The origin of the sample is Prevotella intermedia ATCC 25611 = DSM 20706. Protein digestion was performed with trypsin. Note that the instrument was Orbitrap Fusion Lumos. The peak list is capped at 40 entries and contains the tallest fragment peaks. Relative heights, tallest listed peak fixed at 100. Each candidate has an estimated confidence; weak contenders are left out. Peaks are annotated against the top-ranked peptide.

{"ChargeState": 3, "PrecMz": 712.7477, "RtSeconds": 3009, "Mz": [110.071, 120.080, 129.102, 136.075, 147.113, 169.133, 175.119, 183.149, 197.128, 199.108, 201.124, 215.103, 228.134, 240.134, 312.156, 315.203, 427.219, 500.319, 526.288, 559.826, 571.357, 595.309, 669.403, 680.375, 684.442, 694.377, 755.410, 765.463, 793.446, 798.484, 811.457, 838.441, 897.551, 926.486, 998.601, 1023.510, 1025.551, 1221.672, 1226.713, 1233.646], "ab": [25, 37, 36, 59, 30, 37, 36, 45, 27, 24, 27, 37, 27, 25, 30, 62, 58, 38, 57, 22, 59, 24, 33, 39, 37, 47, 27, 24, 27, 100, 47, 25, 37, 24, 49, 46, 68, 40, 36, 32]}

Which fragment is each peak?
129.102 y(1)-H2O, 147.113 y(1), 169.133 a(2), 197.128 b(2), 199.108 internal PT, 201.124 y(2)-NH3, 215.103 internal DV, 228.134 internal NL, 315.203 y(3), 427.219 internal PTLD, 500.319 y(4), 526.288 b(5), 571.357 y(5), 684.442 y(6), 694.377 b(7)-H2O, 793.446 b(8)-H2O, 798.484 y(7), 811.457 b(8), 897.551 y(8), 998.601 y(9), 1025.551 b(10), 1221.672 b(12)-H2O, 1226.713 y(11)

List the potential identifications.
VPTLDVSVVDLTVNLAK(+57.02)PAK, probability 90%

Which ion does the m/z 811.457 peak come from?
For m/z 811.457, the assignment is b(8): the first 8 residues (VPTLDVSV), charge 1+.

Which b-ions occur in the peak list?
b2, b5, b8 and b10.

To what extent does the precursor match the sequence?
Error +0.5 ppm vs. calculated m/z 712.7473.

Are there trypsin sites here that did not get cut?
None present.